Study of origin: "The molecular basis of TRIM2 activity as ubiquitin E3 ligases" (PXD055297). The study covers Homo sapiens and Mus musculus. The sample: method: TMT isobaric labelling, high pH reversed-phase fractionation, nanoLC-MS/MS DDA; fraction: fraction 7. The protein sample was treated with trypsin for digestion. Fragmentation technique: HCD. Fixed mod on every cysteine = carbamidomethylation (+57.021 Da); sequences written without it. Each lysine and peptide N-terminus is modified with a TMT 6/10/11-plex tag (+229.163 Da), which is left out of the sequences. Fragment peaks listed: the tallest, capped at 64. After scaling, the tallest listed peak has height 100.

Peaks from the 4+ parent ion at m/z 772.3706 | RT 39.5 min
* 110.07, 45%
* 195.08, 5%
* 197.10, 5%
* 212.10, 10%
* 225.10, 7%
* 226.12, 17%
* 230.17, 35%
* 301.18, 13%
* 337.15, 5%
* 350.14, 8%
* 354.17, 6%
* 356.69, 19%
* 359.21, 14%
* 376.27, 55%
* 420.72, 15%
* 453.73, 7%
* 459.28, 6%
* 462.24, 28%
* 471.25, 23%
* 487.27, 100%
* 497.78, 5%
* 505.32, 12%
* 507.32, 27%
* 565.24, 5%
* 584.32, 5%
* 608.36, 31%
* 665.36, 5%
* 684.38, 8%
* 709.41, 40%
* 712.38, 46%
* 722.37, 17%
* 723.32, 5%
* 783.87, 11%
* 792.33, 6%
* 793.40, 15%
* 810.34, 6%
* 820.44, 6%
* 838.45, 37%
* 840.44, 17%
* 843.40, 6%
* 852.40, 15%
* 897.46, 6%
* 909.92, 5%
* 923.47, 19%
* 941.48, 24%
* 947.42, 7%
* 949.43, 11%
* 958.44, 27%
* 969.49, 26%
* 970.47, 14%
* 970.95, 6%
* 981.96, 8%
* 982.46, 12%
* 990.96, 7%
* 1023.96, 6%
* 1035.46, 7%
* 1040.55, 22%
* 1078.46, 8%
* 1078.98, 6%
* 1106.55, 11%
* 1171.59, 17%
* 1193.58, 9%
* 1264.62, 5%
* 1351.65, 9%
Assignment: EQPQQTVMPDHSQSASHMETTMK (confident)
Monoisotopic mass: 3085.4673 Da
Bond coverage: 21 of 22
Protein: THO complex subunit 5 homolog (Thoc5, Q8BKT7)
Species: Mus musculus
Order taken from the database: S12-Q13
Fragment ions:
m/z 110.07: H immonium
m/z 197.10: internal HS-CO
m/z 225.10: internal HS
m/z 226.12: internal QP
m/z 230.17: tag ion
m/z 350.14: internal PDH
m/z 354.17: internal QPQ
m/z 359.21: b1+
m/z 376.27: y1+
m/z 459.28: a2+
m/z 487.27: b2+
m/z 507.32: y2+
m/z 565.24: internal PDHSQ
m/z 584.32: b3+
m/z 608.36: y3+
m/z 684.38: a4+
m/z 709.41: y4+
m/z 712.38: b4+
m/z 783.87: y12++
m/z 820.44: y5-H2O+
m/z 838.45: y5+
m/z 840.44: b5+
m/z 843.40: y13-H2O++
m/z 852.40: y13++
m/z 909.92: y14++
m/z 923.47: b6-H2O+
m/z 941.48: b6+
m/z 949.43: y15-H2O++
m/z 958.44: y15++
m/z 969.49: y6+
m/z 981.96: b16-H2O++
m/z 982.46: b16-NH3++
m/z 990.96: b16++
m/z 1023.96: y16++
m/z 1040.55: b7+
m/z 1106.55: y7+
m/z 1171.59: b8+
m/z 1193.58: y8+
m/z 1264.62: y9+
m/z 1351.65: y10+